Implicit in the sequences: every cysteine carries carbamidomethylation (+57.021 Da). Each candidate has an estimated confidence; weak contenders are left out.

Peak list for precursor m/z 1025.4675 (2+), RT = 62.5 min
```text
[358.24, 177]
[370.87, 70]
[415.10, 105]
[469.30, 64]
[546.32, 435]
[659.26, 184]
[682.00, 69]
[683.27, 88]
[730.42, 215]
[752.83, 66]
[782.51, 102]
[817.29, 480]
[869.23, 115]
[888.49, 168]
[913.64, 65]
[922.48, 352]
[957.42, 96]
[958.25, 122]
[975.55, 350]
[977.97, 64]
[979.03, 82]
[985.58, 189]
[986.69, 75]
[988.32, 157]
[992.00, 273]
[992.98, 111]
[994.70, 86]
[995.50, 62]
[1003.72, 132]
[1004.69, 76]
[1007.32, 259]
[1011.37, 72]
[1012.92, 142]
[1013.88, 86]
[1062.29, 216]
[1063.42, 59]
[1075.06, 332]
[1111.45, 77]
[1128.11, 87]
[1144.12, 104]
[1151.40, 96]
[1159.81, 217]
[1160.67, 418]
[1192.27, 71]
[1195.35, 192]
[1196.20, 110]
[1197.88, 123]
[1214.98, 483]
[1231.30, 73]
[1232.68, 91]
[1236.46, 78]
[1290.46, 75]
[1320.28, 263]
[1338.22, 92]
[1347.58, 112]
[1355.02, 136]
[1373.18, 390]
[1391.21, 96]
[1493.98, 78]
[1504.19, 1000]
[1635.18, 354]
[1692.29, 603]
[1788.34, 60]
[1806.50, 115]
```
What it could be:
1) [Carbamyl]-YFDSFGDLSSASAIMGNPK (prob. 90%)
Mass error: +2.7 ppm | Share of listed intensity explained: 36% | Neutral mass: 2048.920 Da
Assignments:
358.24 → y3 +NPK
415.10 → y4 +G
546.32 → y5 +M
659.26 → y6 +I
730.42 → y7 +A
817.29 → y8 +S
888.49 → y9 +A
975.55 → y10 +S
1062.29 → y11 +S
1290.46 → y13 +DL
1347.58 → y14 +G
922.48 → y18^2
469.30 → b3 +[Carbamyl]-YFD
988.32 → b8
1075.06 → b9 +S
1320.28 → b12 +SAS
1806.50 → b17
957.42 → y10-H2O
782.51 → y16-H2O^2
1063.42 → y11 M+1

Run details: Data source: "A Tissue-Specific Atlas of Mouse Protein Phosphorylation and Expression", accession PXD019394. Sample: Mus musculus. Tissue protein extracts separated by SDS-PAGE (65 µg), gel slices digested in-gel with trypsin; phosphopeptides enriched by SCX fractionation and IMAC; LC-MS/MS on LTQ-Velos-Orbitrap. Experimental condition: run type: fraction series; material: testis; extract: phosphopeptides, SCX-IMAC enrichment; fraction: 2. Peptides were generated by digestion with trypsin. Note that fragmentation was by CID. The fragment scans are low resolution (about ±0.5 m/z).